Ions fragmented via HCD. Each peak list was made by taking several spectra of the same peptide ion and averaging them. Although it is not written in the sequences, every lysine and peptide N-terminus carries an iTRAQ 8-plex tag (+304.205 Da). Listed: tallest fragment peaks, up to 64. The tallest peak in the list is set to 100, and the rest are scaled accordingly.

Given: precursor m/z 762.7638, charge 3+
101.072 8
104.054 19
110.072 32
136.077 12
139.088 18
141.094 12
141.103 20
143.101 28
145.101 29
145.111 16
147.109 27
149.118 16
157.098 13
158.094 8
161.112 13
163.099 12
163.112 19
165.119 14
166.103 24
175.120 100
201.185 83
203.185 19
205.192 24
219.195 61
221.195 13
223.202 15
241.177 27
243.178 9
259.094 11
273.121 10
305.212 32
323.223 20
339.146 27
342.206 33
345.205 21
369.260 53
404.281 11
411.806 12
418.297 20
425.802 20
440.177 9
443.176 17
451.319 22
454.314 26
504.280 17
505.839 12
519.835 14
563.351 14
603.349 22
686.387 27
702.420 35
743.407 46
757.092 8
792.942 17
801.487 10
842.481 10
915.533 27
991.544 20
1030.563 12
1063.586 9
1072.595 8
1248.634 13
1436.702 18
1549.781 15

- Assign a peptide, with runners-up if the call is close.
  KLGMSMDNVVVTLDR 99%

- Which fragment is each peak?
  104.054 → imm. M
158.094 → y1-NH3
175.120 → y1
273.121 → y2-NH3
305.212 → cleaved tag
369.260 → b1(2+)
425.802 → b2(2+)
454.314 → b3(2+)
504.280 → y4
519.835 → b4(2+)
563.351 → b5(2+)
603.349 → y5
686.387 → b7(2+)
702.420 → y6
743.407 → b8(2+)
757.092 → prec-NH3(3+)
792.942 → b9(2+)
801.487 → y7
842.481 → b10(2+)
915.533 → y8
1030.563 → y9
1248.634 → y11
1436.702 → y13
1549.781 → y14

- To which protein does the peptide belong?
  Beta-ketoacyl-[acyl-carrier-protein] synthase III (fabH, P0A6R0), residues 257 to 271.